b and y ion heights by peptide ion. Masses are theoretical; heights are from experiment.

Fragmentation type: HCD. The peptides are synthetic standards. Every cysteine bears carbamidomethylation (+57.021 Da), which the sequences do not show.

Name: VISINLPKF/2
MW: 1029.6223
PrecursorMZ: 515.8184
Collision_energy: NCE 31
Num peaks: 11
213.160 24 b2
294.181 6 y2
300.192 6 b3
391.234 65 y3
466.284 1 y8++
504.318 7 y4
618.361 12 y5
640.403 1 b6
731.445 7 y6
818.477 100 y7
931.561 12 y8

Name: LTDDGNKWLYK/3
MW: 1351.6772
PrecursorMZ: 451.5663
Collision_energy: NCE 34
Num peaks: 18
147.113 100 y1
215.139 26 b2
310.176 80 y2
330.166 2 b3
423.260 24 y3
426.242 2 y6++
454.753 28 y7++
512.267 29 y8++
569.780 26 y9++
609.340 29 y4
620.304 28 y10++
737.434 11 y5
744.352 2 b7
851.477 4 y6
908.499 12 y7
930.432 10 b8
1023.526 13 y8
1138.553 5 y9

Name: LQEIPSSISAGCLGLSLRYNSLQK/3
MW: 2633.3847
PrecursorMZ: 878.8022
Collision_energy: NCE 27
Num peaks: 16
242.150 28 b2
275.171 2 y2
371.193 53 b3
484.277 10 b4
755.393 1 b7
804.930 1 y14++
883.965 6 y16++
940.507 2 y17++
984.023 2 y18++
1027.539 5 y19++
1076.065 100 y20++
1108.611 1 y9
1132.607 7 y21++
1197.128 12 y22++
1278.716 2 y11
1608.853 1 y14

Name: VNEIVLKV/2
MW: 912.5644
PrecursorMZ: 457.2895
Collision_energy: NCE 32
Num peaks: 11
118.086 32 y1
214.119 65 b2
246.181 100 y2
343.161 43 b3
359.265 59 y3
456.245 51 b4
458.334 62 y4
571.418 25 y5
700.460 31 y6
796.493 7 b7
814.503 46 y7

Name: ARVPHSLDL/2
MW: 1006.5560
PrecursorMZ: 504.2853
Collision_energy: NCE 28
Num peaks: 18
132.102 2 y1
228.146 3 b2
247.129 12 y2
281.166 16 b5++
324.682 46 b6++
327.214 6 b3
360.213 2 y3
381.224 19 b7++
424.267 2 b4
438.738 100 b8++
447.245 2 y4
561.326 24 b5
584.304 3 y5
648.358 10 b6
681.357 4 y6
761.442 4 b7
780.425 2 y7
876.469 3 b8

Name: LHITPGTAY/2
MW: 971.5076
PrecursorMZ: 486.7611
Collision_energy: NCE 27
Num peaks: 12
182.081 100 y1
251.150 17 b2
253.118 33 y2
310.182 1 b6++
360.706 7 b7++
364.234 18 b3
396.224 4 b8++
465.282 30 b4
508.240 11 y5
619.356 11 b6
720.404 36 b7
791.441 61 b8

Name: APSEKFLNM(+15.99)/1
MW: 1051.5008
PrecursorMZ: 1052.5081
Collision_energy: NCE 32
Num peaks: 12
169.097 14 b2
256.129 11 b3
280.096 13 y2
385.172 51 b4
393.180 8 y3
513.267 71 b5
540.249 9 y4
660.335 100 b6
668.344 16 y5
773.419 96 b7
887.462 28 b8
981.471 8 y8

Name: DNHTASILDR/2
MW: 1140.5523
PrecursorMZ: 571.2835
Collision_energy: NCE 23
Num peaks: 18
175.119 15 y1
230.077 5 b2
290.146 4 y2
367.136 34 b3
403.230 6 y3
456.749 100 y8++
468.184 24 b4
513.770 52 y9++
516.314 6 y4
539.221 12 b5
603.346 22 y5
626.253 4 b6
674.383 41 y6
739.337 2 b7
775.431 54 y7
852.421 4 b8
912.490 7 y8
967.448 10 b9

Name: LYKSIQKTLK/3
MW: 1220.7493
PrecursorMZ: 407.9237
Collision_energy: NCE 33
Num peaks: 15
147.113 48 y1
260.197 16 y2
277.155 4 b2
361.245 25 y3
365.745 2 y6++
409.261 8 y7++
473.308 39 y8++
489.340 23 y4
492.282 8 b4
554.840 34 y9++
617.398 20 y5
730.482 16 y6
817.514 100 y7
945.609 7 y8
962.567 2 b8

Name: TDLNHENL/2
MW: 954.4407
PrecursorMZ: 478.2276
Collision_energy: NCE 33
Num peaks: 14
132.102 30 y1
217.082 100 b2
246.145 5 y2
330.166 6 b3
355.659 3 b6++
412.680 3 b7++
444.209 4 b4
512.246 46 y4
581.268 32 b5
626.289 34 y5
710.310 30 b6
739.373 41 y6
824.353 23 b7
854.400 30 y7

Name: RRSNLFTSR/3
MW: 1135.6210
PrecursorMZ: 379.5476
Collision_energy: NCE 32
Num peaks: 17
157.108 10 b2++
175.119 100 y1
200.624 5 b3++
257.646 17 b4++
262.151 28 y2
312.179 11 y5++
314.188 15 b5++
363.199 77 y3
387.722 15 b6++
400.242 4 b3
438.246 9 b7++
481.762 7 b8++
490.767 17 y8++
510.267 75 y4
623.351 10 y5
737.394 4 y6
824.426 8 y7